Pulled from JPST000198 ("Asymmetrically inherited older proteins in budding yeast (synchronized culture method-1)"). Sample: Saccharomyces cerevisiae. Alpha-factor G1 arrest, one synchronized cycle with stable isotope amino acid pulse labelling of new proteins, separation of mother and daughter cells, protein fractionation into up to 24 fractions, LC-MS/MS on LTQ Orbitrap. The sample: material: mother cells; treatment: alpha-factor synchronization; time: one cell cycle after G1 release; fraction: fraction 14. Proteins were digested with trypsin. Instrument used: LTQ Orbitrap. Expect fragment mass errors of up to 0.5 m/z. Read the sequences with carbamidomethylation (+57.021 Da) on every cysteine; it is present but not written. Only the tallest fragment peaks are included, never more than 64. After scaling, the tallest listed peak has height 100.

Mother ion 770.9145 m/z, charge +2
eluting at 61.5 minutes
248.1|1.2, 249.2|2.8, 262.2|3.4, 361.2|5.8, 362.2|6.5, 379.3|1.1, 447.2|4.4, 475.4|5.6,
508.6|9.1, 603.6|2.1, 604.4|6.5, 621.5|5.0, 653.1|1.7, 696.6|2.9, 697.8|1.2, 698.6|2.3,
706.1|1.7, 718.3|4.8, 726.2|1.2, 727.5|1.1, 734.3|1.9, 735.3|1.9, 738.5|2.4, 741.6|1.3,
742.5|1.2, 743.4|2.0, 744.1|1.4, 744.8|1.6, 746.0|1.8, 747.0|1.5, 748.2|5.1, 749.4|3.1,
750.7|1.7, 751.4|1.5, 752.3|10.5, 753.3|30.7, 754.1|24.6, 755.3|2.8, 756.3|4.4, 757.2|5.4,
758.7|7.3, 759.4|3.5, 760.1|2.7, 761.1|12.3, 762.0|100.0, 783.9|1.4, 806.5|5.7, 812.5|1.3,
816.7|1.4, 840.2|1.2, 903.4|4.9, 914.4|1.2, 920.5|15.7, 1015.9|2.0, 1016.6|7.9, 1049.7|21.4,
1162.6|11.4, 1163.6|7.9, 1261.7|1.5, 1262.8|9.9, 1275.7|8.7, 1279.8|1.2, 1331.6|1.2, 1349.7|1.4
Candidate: QHLIENGQLFVSR, very high, 99%
Modified residues: none; Molecular formula: C68H109N21O20; Mass error: -0.9 ppm; Intensity explained: 52%; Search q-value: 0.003
Fragment ions: 249.2 b2-NH3 | 262.2 y2 | 362.2 b3-NH3 | 475.4 b4-NH3 | 508.6 y4 or b9-H2O 2+ | 718.3 b6-NH3 | 762.0 precursor-H2O 2+ | 806.5 y7 | 920.5 y8 or b8 | 1016.6 b9-NH3 | 1049.7 y9 | 1162.6 y10 | 1262.8 b11-NH3 | 1275.7 y11 | 1279.8 b11